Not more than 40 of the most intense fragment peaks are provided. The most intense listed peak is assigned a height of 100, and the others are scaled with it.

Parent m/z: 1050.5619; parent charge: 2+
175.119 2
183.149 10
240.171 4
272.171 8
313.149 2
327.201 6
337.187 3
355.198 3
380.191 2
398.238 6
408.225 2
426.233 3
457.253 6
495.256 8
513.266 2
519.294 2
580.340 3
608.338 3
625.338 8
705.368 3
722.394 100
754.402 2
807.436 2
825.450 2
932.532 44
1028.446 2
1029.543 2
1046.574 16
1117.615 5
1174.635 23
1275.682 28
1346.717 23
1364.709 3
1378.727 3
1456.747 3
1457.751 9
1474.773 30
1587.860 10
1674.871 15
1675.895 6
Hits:
1. ASGPISIQATGANPLPPAGGAPR, 0.99
PTMs: none
Chemical formula: C91H150N28O29
Theoretical neutral mass: 2099.1124 Da
Precursor mass error: -1.5 ppm
Share of listed intensity explained: 88%
Backbone bonds with an ion: 15 of 22
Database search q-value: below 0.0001
Species: Caulobacter vibrioides
Stretches of unproven order: A1-P4, P14-L15, P17-A18, G19-A21
Interpreted peaks: 722.394 is y8 | 932.532 is y10 | 1474.773 is y16 | 1275.682 is y14 | 1346.717 is y15 | 1174.635 is y13 | 1046.574 is y11 | 1674.871 is y18 | 1587.860 is y17 | 625.338 is y7 | 495.256 is b6-H2O | 272.171 is y2 | 457.253 is y5 | 398.238 is a5 | 1117.615 is y12 | 1456.747 is y16-H2O | 608.338 is b7-H2O | 426.233 is b5 | 355.198 is internal SGPI | 705.368 is y8-NH3 | 1378.727 is b15 | 513.266 is b6 | 825.450 is b9 | 175.119 is y1 | 807.436 is b9-H2O | 313.149 is b4 | 408.225 is b5-H2O | 380.191 is internal PPAGG | 1029.543 is y11-NH3 | 754.402 is b8

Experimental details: Biological source: Caulobacter vibrioides. Sample conditions: strain: NA1000 derivative; material: cells; extract: anti-FLAG co-immunoprecipitation after formaldehyde crosslinking. The protein sample was treated with trypsin for digestion. Fragmentation: HCD; instrument: Q Exactive Plus.